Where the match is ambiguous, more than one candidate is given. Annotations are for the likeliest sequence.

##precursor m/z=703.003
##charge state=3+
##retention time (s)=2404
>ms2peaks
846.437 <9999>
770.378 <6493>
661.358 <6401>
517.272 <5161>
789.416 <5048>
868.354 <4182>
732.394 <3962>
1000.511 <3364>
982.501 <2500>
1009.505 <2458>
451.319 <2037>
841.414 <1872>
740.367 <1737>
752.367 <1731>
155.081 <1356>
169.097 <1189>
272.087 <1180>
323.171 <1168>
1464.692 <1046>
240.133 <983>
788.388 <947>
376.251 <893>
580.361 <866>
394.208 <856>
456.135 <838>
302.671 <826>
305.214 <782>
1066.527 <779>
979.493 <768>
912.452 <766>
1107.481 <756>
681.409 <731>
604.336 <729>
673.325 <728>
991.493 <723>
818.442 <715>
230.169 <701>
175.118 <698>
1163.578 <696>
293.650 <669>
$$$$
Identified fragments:
846.437	b9
770.378	y8-H3PO4
661.358	b6
517.272	y5
789.416	b8
868.354	y8
732.394	b7
1000.511	b11
982.501	b11-H2O
1009.505	y11-H3PO4
841.414	y9-H3PO4
155.081	int(GP)
169.097	int(PA)
323.171	int(PGPA)
240.133	int(PAA)
376.251	b1
394.208	int(PGPAA)
305.214	intact tag
1066.527	y12-H3PO4
912.452	y10-H3PO4
1107.481	y11
604.336	b5
673.325	y7-H3PO4
818.442	a9
175.118	y1
1163.578	y13-H3PO4
293.650	y6-H3PO4++
Likeliest peptide: [TMTpro]-AGGGGGAGGPGPAAPSS[Phospho]PSSAR
Estimated probability: 90%
Also possible: [TMTpro]-AGGGGGAGGPGPAAPS[Phospho]SPSSAR (5%)
The site of the modification is ambiguous.
Backbone bonds with an ion: 10 of 21 | Protein: ubiquitinyl hydrolase 1 (Usp31, E9Q6Y8) | Protein positions: 33-54 | Taxon: Mus musculus | Order not shown by the fragments: P10-G11, P12-A14, P15-S17, P18-A21

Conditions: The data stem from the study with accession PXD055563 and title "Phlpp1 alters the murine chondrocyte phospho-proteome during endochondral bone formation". Organism(s): Mus musculus. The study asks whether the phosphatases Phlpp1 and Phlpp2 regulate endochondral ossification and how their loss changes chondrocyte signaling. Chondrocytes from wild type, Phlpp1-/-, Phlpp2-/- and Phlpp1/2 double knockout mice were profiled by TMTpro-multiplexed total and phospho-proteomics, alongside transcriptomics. Experimental condition: material: chondrocytes; extract: phosphopeptide enriched (Fe-NTA); fraction: 12. Protein digestion was performed with trypsin. Which instrument? Orbitrap Fusion Lumos.